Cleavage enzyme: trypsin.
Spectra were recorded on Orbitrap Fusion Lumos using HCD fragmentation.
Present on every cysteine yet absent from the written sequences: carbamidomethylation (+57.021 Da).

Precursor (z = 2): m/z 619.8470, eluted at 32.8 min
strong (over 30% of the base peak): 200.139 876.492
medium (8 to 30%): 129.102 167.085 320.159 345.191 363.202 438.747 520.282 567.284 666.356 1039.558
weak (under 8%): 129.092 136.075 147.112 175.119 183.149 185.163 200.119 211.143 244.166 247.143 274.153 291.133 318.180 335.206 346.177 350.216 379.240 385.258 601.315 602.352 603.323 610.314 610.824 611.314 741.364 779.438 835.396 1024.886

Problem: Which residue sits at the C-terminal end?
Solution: Arginine, R.

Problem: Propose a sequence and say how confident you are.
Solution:
#1 AKYPIVGYTAR	confident, 99%

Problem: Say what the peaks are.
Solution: 175.119 y1+ | 567.284 y5+ | 666.356 y6+ | 779.438 y7+ | 876.492 y8+ | 438.747 y8++ | 1039.558 y9+ | 520.282 y9++ | 200.139 b2+ | 363.202 b3+ | 345.191 b3-H2O+ | 346.177 b3-NH3+ | 335.206 a3+ | 183.149 internal PI-CO | 211.143 internal PI | 320.159 internal VGY | 136.075 imm. Y

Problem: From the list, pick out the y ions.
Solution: y1, y5, y6, y7, y8 and y9.

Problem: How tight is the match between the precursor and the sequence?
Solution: With a calculated m/z of 619.8482, the error comes to -2.0 ppm.

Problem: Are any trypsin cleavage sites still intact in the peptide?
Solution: 1, on the C-terminal side of K2.

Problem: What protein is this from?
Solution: Neudesin (NENF, Q9UMX5), residues 135 to 145.